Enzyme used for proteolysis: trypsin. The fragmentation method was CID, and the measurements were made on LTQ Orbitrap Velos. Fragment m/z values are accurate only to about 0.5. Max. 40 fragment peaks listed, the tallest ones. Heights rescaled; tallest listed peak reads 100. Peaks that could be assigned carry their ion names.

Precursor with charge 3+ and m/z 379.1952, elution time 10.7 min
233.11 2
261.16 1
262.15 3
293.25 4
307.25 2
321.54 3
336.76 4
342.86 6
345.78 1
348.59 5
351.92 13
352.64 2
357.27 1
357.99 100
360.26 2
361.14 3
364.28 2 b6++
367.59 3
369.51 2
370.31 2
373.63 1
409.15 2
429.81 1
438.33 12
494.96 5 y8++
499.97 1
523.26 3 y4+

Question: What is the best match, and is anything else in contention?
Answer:
* M[+15.9949]LRPVNM[+15.9949]SR - 99%

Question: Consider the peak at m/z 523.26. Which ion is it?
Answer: The signal at m/z 523.26 corresponds to y4+, namely the last 4 residues (NMSR), charge 1+.

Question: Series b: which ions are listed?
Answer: b6.

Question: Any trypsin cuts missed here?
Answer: It has none.

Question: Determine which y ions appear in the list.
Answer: y4 and y8.